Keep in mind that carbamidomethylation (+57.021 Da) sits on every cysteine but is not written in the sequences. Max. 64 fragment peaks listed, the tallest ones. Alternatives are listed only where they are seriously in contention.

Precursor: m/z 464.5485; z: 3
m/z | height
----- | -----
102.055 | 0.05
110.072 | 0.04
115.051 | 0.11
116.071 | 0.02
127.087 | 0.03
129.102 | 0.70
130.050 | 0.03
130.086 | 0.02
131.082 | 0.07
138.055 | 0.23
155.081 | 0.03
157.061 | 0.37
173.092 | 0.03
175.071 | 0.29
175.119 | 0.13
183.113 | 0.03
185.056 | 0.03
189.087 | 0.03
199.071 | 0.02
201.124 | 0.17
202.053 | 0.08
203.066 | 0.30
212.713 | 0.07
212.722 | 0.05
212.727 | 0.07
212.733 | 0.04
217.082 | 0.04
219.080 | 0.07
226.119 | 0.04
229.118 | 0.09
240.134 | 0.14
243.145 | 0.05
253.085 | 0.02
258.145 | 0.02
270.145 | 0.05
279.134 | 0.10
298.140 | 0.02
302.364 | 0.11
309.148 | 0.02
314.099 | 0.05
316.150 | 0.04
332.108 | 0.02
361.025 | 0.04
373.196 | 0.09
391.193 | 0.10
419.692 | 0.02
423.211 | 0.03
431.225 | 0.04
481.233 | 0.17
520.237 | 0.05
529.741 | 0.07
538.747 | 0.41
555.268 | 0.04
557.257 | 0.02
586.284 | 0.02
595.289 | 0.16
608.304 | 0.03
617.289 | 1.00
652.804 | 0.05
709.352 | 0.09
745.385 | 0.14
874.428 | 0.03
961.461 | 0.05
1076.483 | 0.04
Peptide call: SDIDSEKPESER
Match probability: 0.99
Other possibilities: n/a
Modifications: none
Calculated monoisotopic mass: 1390.6212 Da
Precursor error: +1.8 ppm
Matched intensity: 58%
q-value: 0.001
Species: Legionella pneumophila
Measured neutral mass: 1390.624 Da
Order not fixed by the main ion series: S10-E11
Labelled peaks: 102.055 Imm-E; 175.071 a2; 175.119 y1; 185.056 b2-18; 189.087 int SE-28; 199.071 int SE-18; 201.124 int DI-28; 203.066 b2; 217.082 int SE; 229.118 int DI; 240.134 int EK-18; 258.145 int EK; 298.140 b3-18; 309.148 y5^2; 314.099 int DSE-18; 316.150 b3; 332.108 int DSE; 373.196 y6^2; 391.193 y3; 481.233 y8^2; 520.237 y4; 529.741 y9-18^2; 538.747 y9^2; 586.284 y10-18^2; 595.289 y10^2; 617.289 y5; 652.804 y11^2; 745.385 y6; 874.428 y7; 961.461 y8; 1076.483 y9

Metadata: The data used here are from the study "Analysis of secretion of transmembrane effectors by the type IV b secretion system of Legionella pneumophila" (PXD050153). The sample was sourced from Legionella pneumophila. The proteins had been digested by trypsin. Mass spectrometer Q Exactive, fragmentation HCD.